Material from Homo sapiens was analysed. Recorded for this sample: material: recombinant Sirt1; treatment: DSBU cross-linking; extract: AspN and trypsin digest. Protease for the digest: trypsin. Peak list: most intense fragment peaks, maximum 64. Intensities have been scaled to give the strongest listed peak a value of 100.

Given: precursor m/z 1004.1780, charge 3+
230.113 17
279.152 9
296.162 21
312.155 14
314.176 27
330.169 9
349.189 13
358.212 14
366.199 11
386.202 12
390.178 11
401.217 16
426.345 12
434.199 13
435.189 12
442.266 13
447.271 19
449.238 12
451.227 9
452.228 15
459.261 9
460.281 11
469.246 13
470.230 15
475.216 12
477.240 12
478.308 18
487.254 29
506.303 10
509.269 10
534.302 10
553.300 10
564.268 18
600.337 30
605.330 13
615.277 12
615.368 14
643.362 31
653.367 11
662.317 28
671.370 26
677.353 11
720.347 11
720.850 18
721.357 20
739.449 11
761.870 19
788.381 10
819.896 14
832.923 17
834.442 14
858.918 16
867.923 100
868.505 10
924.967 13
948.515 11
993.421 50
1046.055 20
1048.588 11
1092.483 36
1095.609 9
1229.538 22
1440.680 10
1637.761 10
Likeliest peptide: TQKELAYLSELPPTPLHVSEDSSSPER - 99%
Elemental formula: C131H208N34O47; Monoisotopic mass: 3009.4931 Da; Mass error: +6.3 ppm; Explained intensity: 62%; Bonds covered: 14 of 26; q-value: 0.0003; Protein's organism: Homo sapiens
Labelled peaks: 401.217 y3, 662.317 y6, 993.421 y9, 1092.483 y10, 1229.538 y11, 615.277 y11²⁺, 720.347 y13²⁺, 1637.761 y15, 867.923 y16²⁺, 230.113 b2, 358.212 b3, 487.254 b4, 600.337 b5, 671.370 b6, 834.442 b7, 761.870 y14-H2O²⁺, 858.918 y16-H2O²⁺, 469.246 b4-H2O, 470.230 b4-NH3, 653.367 b6-H2O, 509.269 b9-NH3²⁺, 459.261 a4, 296.162 internal PPT, 312.155 internal LSE-H2O, 330.169 internal LSE, 442.266 internal KELA, 447.271 internal PLHV, 477.240 internal ELAY, 506.303 internal PPTPL, 643.362 internal PPTPLH, 720.850 y13²⁺ isotope, 721.357 y13²⁺ 2nd isotope